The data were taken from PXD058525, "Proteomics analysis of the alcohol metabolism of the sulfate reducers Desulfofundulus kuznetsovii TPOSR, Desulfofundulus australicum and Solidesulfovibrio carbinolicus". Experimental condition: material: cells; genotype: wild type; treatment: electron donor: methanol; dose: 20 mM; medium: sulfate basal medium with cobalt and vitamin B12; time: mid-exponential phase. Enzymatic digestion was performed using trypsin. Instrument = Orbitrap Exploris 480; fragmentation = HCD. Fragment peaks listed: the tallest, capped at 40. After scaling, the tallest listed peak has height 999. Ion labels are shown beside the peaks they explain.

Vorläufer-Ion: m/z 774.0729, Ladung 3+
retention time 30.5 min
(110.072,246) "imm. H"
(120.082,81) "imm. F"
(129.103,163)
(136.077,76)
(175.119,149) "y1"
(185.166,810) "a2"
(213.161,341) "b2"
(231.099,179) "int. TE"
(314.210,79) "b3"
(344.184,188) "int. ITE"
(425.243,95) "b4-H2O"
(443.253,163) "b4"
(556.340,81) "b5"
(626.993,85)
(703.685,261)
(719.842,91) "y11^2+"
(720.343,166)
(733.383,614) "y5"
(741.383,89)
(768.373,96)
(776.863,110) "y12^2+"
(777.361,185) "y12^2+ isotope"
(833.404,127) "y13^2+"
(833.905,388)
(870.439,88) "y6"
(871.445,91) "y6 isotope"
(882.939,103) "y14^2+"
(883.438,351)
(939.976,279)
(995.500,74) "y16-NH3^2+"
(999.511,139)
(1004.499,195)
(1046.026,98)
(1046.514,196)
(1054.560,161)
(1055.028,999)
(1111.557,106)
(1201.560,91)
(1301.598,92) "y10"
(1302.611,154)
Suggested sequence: VITELVLNHTSDQHPWFQR
Estimated confidence: very high
Molecular formula: C105H158N30O30 | Calculated monoisotopic mass: 2319.1760 Da | Share of listed intensity explained: 49% | Cleavages seen: 11 of 18 | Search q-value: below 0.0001 | From protein: maltose alpha-D-glucosyltransferase (treS, A0A4P6HHD8)